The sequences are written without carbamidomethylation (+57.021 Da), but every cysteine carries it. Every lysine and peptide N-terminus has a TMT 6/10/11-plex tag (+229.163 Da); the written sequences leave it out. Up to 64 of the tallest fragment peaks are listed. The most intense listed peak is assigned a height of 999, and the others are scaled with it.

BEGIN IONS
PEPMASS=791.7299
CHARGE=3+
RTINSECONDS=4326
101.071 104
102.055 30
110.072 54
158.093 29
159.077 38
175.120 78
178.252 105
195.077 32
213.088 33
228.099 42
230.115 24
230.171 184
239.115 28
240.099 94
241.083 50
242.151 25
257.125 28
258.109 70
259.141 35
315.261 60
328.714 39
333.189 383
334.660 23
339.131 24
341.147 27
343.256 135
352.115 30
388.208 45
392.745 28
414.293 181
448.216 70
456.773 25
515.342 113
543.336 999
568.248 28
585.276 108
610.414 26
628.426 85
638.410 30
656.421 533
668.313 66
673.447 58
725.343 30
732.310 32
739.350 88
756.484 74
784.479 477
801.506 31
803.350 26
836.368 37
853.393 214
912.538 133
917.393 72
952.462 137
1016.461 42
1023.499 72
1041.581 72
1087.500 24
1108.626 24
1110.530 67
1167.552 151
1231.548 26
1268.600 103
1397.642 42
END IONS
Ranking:
- IAEIQQETGSAVNAM(ox)HDGTR 0.99
Theoretical neutral mass: 2372.1593 Da
Error: +3.6 ppm
Backbone bonds with an ion: 17 of 19
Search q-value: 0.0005
Species: Desulfitobacterium hafniense
Observed mass: 2372.168 Da
Stretches of unproven order: G9-S10, G18-T19
Peak labels: 175.120 is y1, 333.189 is y3, 448.216 is y4, 585.276 is y5, 732.310 is y6, 803.350 is y7, 917.393 is y8, 1016.461 is y9, 1087.500 is y10, 1231.548 is y12, 343.256 is b1, 414.293 is b2, 543.336 is b3, 656.421 is b4, 784.479 is b5, 912.538 is b6, 1041.581 is b7, 158.093 is y1-NH3, 259.141 is y2-NH3, 568.248 is y5-NH3, 668.313 is y6-CH4SO, 739.350 is y7-CH4SO, 853.393 is y8-CH4SO, 952.462 is y9-CH4SO, 1023.499 is y10-CH4SO, 1110.530 is y11-CH4SO, 1167.552 is y12-CH4SO, 1268.600 is y13-CH4SO, 1397.642 is y14-CH4SO, 638.410 is b4-H2O, 315.261 is a1, 515.342 is a3, 628.426 is a4, 756.484 is a5, 159.077 is internal TG, 230.115 is internal QE-CO, 240.099 is internal QE-H2O, 242.151 is internal IQ, 257.125 is internal QQ, 258.109 is internal QE, 101.071 is imm Q, 102.055 is imm E, 110.072 is imm H, 230.171 is whole tag

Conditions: The sample was prepared from Desulfitobacterium hafniense DCB-2. Sample conditions: strain: DCB-2; material: cells; extract: OFF-Gel peptide fraction; fraction: 02. Protease used: trypsin. The mass spectrometer used was Orbitrap Fusion Lumos, with HCD as the fragmentation method.